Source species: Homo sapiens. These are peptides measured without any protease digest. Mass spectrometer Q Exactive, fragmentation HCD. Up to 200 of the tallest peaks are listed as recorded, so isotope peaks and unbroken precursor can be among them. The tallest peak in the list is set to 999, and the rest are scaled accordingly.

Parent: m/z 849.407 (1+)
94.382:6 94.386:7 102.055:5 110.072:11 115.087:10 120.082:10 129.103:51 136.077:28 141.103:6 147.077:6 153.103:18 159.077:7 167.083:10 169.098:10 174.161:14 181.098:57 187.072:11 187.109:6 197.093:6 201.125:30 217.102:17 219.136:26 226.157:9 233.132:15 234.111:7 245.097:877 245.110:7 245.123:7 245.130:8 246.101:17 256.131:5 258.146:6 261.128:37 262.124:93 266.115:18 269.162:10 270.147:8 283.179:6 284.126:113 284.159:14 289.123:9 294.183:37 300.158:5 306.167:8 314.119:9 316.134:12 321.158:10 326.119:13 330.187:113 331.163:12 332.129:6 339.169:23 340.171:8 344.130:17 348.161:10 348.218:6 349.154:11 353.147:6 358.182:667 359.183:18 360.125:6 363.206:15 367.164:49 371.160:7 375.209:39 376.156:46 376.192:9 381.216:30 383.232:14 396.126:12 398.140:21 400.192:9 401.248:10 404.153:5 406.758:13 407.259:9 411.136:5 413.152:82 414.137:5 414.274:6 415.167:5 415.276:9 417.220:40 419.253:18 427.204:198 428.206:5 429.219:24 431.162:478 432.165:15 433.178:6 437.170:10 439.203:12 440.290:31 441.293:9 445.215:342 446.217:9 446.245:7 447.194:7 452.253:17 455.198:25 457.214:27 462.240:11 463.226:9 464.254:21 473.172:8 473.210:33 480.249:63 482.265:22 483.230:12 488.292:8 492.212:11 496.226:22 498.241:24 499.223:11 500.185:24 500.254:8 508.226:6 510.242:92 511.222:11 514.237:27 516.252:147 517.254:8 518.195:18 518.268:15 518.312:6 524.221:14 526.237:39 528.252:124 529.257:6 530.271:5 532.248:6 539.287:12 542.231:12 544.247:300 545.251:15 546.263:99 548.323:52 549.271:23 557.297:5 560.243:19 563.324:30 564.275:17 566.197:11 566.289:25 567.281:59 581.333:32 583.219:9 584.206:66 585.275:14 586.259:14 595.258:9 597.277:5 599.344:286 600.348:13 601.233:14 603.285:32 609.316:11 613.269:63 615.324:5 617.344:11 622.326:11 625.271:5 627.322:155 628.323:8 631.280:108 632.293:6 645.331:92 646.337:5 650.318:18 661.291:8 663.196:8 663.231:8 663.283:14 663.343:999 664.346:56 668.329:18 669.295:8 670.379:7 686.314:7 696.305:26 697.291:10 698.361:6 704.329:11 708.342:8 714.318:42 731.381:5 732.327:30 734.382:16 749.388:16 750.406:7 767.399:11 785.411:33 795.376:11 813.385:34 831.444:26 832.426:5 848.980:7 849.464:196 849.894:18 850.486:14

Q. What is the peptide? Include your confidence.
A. DAPM[Oxidation]LSTV
Confidence: confident, 99%
Not ruled out: none

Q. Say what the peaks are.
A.
y2: 219.136
y3: 306.167
y4: 419.253
y5: 566.289
y6: 663.343
y7: 734.382
b2: 187.072
b3: 284.126
b4: 431.162
b5: 544.247
b6: 631.280
b7: 732.327
y2-H2O: 201.125
y6-CH4SO: 599.344
y6-H2O: 645.331
y7-CH4SO: 670.379
b4-CH4SO: 367.164
b4-H2O: 413.152
b5-CH4SO: 480.249
b5-H2O: 526.237
b6-CH4SO: 567.281
b6-H2O: 613.269
b7-CH4SO: 668.329
b7-H2O: 714.318
a2: 159.077
a3: 256.131
a5: 516.252
a6: 603.285
a7: 704.329
p-CH4SO: 785.411
internal APM[Oxidation]: 316.134
internal M[Oxidation]LS: 348.161
internal PM[Oxidation]L: 358.182
internal APM[Oxidation]L: 429.219
internal PM[Oxidation]LS: 445.215
internal PM[Oxidation]LST: 546.263
internal PM[Oxidation]L isotope: 359.183
b4 isotope: 432.165
internal PM[Oxidation]LS isotope: 446.217
a5 isotope: 517.254
b5 isotope: 545.251
y6-CH4SO isotope: 600.348
y6-H2O isotope: 646.337
y6 isotope: 664.346

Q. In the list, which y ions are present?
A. y2, y3, y4, y5, y6 and y7.

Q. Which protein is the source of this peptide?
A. Bcl-2-associated transcription factor 1 (BCLAF1, Q9NYF8), residues 244 to 251.

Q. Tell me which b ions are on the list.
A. b2, b3, b4, b5, b6 and b7.

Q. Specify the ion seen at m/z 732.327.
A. The identity of the m/z 732.327 peak is b7: the first 7 residues (DAPMLST), charge 1+.